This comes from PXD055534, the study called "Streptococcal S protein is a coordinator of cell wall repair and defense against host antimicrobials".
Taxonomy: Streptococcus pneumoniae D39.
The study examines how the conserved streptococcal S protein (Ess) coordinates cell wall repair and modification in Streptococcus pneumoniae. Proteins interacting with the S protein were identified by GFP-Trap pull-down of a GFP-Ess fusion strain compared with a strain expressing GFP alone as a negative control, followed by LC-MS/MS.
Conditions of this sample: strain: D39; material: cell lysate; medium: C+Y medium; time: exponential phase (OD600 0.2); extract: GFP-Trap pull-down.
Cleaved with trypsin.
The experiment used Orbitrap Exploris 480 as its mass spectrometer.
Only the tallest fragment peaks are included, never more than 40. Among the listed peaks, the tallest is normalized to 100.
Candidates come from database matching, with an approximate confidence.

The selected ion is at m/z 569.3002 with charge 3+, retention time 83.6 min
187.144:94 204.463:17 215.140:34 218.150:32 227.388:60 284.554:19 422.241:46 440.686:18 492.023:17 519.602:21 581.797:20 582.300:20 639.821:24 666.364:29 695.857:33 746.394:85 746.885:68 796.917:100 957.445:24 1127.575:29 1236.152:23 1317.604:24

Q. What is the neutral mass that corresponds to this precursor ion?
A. 1704.879 Da, found by subtracting 1.00728 from the m/z and multiplying the difference by 3.

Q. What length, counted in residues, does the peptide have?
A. The peptide has 15 residues.

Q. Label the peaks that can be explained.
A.
  218.15 y2 +AK
  422.24 y4 +GF
  666.36 y6 +MI
  581.80 y10²⁺
  695.86 y12²⁺ +ID
  746.39 y13²⁺ +T
  796.92 y14²⁺ +T
  215.14 b2 +IT
  187.14 a2
  582.30 y10²⁺+i

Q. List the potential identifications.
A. ITTIDRNPEMIGFAK, 99%

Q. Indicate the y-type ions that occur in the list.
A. y2, y4, y6, y10, y12, y13 and y14.

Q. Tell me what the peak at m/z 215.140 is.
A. m/z 215.140 is labelled b2, which refers to the first 2 residues (IT), charge 1+.

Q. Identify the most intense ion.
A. The peak at m/z 796.917 is assigned to y14²⁺, which represents the last 14 residues (TTIDRNPEMIGFAK), charge 2+.

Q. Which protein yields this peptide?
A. tRNA 5-hydroxyuridine methyltransferase (trmR, A0A0H2ZMH1), residues 95 to 109.